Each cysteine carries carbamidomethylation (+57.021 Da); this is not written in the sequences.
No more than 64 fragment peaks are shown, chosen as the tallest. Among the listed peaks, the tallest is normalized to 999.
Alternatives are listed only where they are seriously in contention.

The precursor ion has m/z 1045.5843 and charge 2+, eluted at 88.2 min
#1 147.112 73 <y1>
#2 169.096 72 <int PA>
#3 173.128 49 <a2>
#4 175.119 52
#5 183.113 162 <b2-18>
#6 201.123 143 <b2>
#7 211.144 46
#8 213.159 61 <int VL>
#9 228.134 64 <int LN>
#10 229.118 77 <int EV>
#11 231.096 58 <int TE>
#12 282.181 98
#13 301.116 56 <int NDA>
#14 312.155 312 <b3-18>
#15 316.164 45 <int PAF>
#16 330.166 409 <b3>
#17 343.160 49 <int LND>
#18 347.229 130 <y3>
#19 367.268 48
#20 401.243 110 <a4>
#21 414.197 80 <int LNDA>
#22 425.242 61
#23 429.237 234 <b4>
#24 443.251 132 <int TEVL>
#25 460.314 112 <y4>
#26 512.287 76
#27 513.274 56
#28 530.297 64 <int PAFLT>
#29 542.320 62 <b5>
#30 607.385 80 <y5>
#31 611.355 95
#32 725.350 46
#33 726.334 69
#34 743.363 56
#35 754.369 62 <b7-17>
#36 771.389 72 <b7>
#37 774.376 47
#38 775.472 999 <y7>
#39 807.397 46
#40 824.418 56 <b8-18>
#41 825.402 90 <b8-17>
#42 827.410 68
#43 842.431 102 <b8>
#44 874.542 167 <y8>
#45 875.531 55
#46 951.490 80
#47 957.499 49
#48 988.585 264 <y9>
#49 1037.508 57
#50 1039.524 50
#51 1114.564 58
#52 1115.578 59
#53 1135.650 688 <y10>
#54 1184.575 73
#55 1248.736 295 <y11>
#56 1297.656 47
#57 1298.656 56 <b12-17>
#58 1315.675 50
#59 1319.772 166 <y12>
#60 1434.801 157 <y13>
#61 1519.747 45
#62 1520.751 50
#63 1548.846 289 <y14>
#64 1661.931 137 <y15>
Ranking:
* VTEVLNDAIFNVPAFLTVK | 99%
PTMs: none | Molecular formula: C98H156N22O28 | Monoisotopic mass: 2089.1459 Da | Mass error: +3.9 ppm | Matched intensity: 80% | Bonds covered: 15 of 18 | Species: Nasonia vitripennis | Precursor neutral mass: 2089.154 Da | Stretches of unproven order: V1-T2, P13-A14, T17-V18

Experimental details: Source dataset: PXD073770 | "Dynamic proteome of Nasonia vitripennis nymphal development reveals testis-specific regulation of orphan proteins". Biological source: Nasonia vitripennis. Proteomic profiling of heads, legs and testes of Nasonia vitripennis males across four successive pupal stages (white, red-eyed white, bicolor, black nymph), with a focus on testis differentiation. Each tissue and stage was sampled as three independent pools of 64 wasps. Digested with trypsin. The instrument used was Q Exactive HF.